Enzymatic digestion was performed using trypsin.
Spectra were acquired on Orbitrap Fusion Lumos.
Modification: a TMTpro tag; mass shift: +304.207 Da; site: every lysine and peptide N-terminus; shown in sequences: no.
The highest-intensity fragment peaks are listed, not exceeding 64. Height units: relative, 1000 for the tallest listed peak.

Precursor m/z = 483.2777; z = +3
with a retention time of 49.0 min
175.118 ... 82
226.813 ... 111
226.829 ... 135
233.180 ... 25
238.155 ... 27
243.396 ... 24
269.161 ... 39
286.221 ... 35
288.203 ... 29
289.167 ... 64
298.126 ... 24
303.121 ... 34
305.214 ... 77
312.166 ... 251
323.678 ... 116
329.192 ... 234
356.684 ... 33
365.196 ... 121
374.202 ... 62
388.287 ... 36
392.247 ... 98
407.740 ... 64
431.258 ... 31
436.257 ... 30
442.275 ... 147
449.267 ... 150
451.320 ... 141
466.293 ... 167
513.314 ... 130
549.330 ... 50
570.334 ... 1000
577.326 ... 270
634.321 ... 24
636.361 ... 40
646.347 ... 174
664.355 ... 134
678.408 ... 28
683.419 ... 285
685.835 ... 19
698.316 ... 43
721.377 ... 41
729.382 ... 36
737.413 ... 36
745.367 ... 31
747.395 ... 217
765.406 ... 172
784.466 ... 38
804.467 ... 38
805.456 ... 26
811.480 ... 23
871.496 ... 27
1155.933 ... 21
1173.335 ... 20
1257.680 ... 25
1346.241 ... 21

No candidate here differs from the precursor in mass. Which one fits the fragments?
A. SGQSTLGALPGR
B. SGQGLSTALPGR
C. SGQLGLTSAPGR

Candidate A. The matched b and y ions number 14 for A, 10 for B and 7 for C.

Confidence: 99%
Peaks accounted for: [(175.118, "y1"), (329.192, "y3"), (442.275, "y4"), (513.314, "y5"), (570.334, "y6"), (683.419, "y7"), (784.466, "y8"), (871.496, "y9"), (436.257, "y9^2"), (392.247, "b1"), (449.267, "b2"), (577.326, "b3"), (664.355, "b4"), (765.406, "b5"), (312.166, "y3-NH3"), (431.258, "b2-H2O"), (646.347, "b4-H2O"), (747.395, "b5-H2O"), (549.330, "a3"), (636.361, "a4"), (737.413, "a5"), (305.214, "intact tag")]